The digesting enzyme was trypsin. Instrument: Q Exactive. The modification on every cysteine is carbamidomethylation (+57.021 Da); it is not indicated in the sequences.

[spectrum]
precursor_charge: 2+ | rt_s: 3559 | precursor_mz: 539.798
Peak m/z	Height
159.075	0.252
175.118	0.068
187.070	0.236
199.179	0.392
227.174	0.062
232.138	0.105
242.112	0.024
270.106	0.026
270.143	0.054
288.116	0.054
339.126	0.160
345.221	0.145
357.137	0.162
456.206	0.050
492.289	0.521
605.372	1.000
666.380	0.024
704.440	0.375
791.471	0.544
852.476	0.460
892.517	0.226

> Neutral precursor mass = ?
1077.581 Da, the result of (m/z minus 1.00728) times 2.

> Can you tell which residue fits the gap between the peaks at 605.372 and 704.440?
That is a gap of 99.068, so it matches valine (V) (residue mass 99.068).

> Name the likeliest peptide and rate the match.
DATSVLFLGR
Confidence: 0.99

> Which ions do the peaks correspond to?
159.075	a2
175.118	y1
187.070	b2
232.138	y2
270.106	b3-H2O
288.116	b3
345.221	y3
357.137	b4-H2O
456.206	b5-H2O
492.289	y4
605.372	y5
704.440	y6
791.471	y7
892.517	y8

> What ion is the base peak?
The ion at m/z 605.372 is y5, corresponding to the last 5 residues (LFLGR), charge 1+.

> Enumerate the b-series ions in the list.
b2 and b3.

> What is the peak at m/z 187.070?
m/z 187.070: b2, the first 2 residues (DA), charge 1+.

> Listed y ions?
y1, y2, y3, y4, y5, y6, y7 and y8.